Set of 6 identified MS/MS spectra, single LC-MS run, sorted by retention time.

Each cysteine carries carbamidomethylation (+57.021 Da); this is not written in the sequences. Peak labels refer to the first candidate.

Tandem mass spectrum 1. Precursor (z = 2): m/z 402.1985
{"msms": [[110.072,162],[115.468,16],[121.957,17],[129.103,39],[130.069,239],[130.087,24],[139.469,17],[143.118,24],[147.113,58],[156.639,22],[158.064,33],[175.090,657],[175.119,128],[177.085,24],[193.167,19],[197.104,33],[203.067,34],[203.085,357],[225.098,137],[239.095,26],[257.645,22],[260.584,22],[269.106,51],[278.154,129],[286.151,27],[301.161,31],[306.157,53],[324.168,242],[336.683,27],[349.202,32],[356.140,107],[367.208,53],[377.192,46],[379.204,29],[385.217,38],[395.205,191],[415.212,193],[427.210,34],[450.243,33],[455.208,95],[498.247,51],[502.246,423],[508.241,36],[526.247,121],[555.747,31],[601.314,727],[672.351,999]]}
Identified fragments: 147.11 (y1), 278.15 (y2), 415.21 (y3), 502.25 (y4), 601.31 (y5), 301.16 (y5^2+), 672.35 (y6), 336.68 (y6^2+), 203.09 (b2), 526.25 (b5), 129.10 (y1-H2O), 130.09 (y1-NH3), 175.09 (a2), 498.25 (a5), 197.10 (internal SH-CO), 225.10 (internal SH), 269.11 (internal HM), 306.16 (internal VSH-H2O), 324.17 (internal VSH), 356.14 (internal SHM), 395.21 (internal AVSH), 455.21 (internal VSHM), 110.07 (immonium H)
Assignment: MAVSHMK
Estimated confidence: 0.99
Chemical formula: C33H58N10O9S2; Bonds covered: 6 of 6; Precursor neutral mass: 802.382 Da

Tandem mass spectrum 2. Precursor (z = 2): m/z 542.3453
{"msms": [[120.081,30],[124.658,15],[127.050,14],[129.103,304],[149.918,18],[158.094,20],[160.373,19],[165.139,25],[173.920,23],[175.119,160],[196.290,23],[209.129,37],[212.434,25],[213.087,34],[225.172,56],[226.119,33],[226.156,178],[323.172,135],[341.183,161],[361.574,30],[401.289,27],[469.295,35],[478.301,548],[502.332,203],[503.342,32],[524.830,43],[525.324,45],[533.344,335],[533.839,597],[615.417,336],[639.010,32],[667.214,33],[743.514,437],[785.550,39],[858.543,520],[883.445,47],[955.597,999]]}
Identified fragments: 175.12 (y1), 401.29 (y3), 502.33 (y4), 615.42 (y5), 743.51 (y6), 858.54 (y7), 955.60 (y8), 478.30 (y8^2+), 226.16 (b2), 341.18 (b3), 158.09 (y1-NH3), 469.30 (y8-H2O^2+), 209.13 (b2-NH3), 323.17 (b3-H2O), 533.34 (precursor-H2O^2+), 533.84 (precursor-NH3^2+), 213.09 (internal PD)
Assignment: KPDKLTILR
Estimated confidence: 0.90
Chemical formula: C49H90N14O13; Bonds covered: 7 of 8; Precursor neutral mass: 1082.676 Da

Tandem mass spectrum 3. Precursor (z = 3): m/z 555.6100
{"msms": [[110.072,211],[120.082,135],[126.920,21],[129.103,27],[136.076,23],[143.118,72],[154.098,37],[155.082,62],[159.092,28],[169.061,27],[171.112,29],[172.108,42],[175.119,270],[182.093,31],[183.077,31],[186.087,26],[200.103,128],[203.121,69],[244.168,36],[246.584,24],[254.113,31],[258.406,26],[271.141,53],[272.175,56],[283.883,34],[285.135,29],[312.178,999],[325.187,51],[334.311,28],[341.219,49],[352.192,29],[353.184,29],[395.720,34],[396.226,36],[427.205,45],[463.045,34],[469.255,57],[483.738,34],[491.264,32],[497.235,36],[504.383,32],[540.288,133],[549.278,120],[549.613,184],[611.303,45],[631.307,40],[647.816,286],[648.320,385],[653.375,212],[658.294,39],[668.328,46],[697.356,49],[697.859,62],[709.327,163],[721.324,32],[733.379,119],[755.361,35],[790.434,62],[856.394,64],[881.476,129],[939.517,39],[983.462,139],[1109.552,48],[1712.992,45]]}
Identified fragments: 175.12 (y1), 312.18 (y2), 427.21 (y3), 540.29 (y4), 653.38 (y5), 790.43 (y6), 395.72 (y6^2+), 469.26 (y7^2+), 1109.55 (y9), 647.82 (y11^2+), 697.36 (y12^2+), 200.10 (b2), 271.14 (b3), 182.09 (b2-H2O), 183.08 (b2-NH3), 254.11 (b3-NH3), 353.18 (b4-NH3), 709.33 (b8-H2O), 856.39 (b9-H2O), 497.24 (b10-H2O^2+), 668.33 (b13-NH3^2+), 172.11 (a2), 549.28 (precursor-H2O^3+), 143.12 (internal AV-CO), 171.11 (internal AV), 186.09 (internal GQ), 285.14 (internal FH), 110.07 (immonium H), 120.08 (immonium F), 396.23 (y6^2+ isotope), 549.61 (precursor-H2O^3+ isotope), 648.32 (y11^2+ isotope), 697.86 (y12^2+ isotope)
Assignment: QAAVGQGDFHLLDHR picked at isotope +1
Estimated confidence: 0.85
Chemical formula: C72H110N24O22; Bonds covered: 11 of 14; Precursor neutral mass: 1663.808 Da (M+1 peak)

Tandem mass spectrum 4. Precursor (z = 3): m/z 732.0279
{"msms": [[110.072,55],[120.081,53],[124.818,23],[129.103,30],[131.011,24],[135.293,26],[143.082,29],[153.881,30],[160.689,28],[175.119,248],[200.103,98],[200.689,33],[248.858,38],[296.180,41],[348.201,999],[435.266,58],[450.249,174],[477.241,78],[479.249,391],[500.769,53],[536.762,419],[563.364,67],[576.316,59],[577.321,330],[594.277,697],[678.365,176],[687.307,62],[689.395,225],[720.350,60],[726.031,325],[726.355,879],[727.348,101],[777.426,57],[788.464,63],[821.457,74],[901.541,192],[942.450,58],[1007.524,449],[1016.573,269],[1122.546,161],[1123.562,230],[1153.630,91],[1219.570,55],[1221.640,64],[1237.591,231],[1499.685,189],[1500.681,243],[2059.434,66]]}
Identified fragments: 175.12 (y1), 435.27 (y3), 563.36 (y4), 821.46 (y7), 1007.52 (y9), 1122.55 (y10), 1237.59 (y11), 1499.69 (y13), 348.20 (b6^2+), 479.25 (b8^2+), 536.76 (b9^2+), 594.28 (b10^2+), 687.31 (b12^2+), 1219.57 (y11-H2O), 296.18 (b2-NH3), 450.25 (b4-NH3), 678.37 (b6-NH3), 726.03 (precursor-H2O^3+), 726.36 (precursor-NH3^3+), 120.08 (immonium F), 1500.68 (y13 isotope)
Assignment: RRPGLDFDDDGEGNSKFLR
Estimated confidence: 0.90
Chemical formula: C93H144N30O32; Bonds covered: 8 of 18; Precursor neutral mass: 2193.062 Da

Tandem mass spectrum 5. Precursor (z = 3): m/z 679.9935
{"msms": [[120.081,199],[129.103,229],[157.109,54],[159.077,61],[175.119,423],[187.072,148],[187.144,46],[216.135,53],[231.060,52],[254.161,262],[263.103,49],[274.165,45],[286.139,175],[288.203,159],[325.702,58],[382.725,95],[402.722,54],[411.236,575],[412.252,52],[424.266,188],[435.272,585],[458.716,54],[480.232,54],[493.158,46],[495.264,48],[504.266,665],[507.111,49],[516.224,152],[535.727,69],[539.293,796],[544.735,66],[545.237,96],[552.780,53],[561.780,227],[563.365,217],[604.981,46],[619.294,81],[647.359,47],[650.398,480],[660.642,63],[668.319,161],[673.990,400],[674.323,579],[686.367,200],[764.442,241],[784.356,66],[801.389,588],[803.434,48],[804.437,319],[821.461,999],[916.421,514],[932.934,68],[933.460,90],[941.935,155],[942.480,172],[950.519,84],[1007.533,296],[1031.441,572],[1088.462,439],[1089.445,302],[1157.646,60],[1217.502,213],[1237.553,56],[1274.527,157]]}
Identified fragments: 175.12 (y1), 288.20 (y2), 435.27 (y3), 563.37 (y4), 650.40 (y5), 325.70 (y5^2+), 764.44 (y6), 382.73 (y6^2+), 821.46 (y7), 411.24 (y7^2+), 1007.53 (y9), 504.27 (y9^2+), 561.78 (y10^2+), 619.29 (y11^2+), 254.16 (b2), 424.27 (b4), 539.29 (b5), 686.37 (b6), 801.39 (b7), 916.42 (b8), 458.72 (b8^2+), 1031.44 (b9), 516.22 (b9^2+), 1088.46 (b10), 544.74 (b10^2+), 1217.50 (b11), 1274.53 (b12), 157.11 (y1-H2O), 804.44 (y7-NH3), 402.72 (y7-NH3^2+), 495.26 (y9-H2O^2+), 552.78 (y10-H2O^2+), 784.36 (b7-NH3), 535.73 (b10-H2O^2+), 673.99 (precursor-H2O^3+), 674.32 (precursor-NH3^3+), 159.08 (internal GE-CO), 187.07 (internal GE), 216.14 (internal SK), 231.06 (internal DD), 263.10 (internal DF), 286.14 (internal GLD), 493.16 (internal DFDD), 120.08 (immonium F)
Assignment: RPGLDFDDDGEGNSKFLR
Estimated confidence: 0.99
Chemical formula: C87H132N26O31; Bonds covered: 15 of 17; Precursor neutral mass: 2036.959 Da

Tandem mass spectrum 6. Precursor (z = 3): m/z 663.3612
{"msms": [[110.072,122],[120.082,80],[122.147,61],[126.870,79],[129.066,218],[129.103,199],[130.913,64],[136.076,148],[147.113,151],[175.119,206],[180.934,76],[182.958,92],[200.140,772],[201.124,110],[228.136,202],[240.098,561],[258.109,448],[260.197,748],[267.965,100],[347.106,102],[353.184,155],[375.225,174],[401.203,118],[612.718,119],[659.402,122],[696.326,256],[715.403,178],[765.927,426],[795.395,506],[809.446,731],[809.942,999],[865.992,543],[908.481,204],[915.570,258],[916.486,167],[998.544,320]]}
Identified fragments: 147.11 (y1), 260.20 (y2), 375.23 (y3), 915.57 (y8), 715.40 (y13^2+), 765.93 (y14^2+), 809.45 (y15^2+), 865.99 (y16^2+), 258.11 (b2), 129.10 (y1-H2O), 240.10 (b2-H2O), 353.18 (b3-H2O), 201.12 (internal LS), 809.94 (y15^2+ isotope)
Assignment: EQLSTSENALTGRILDLK
Estimated confidence: 0.90
Chemical formula: C84H146N24O31; Bonds covered: 8 of 17; Precursor neutral mass: 1987.062 Da

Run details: Derived from Homo sapiens. The digest was prepared with trypsin. Method used for fragmentation: HCD.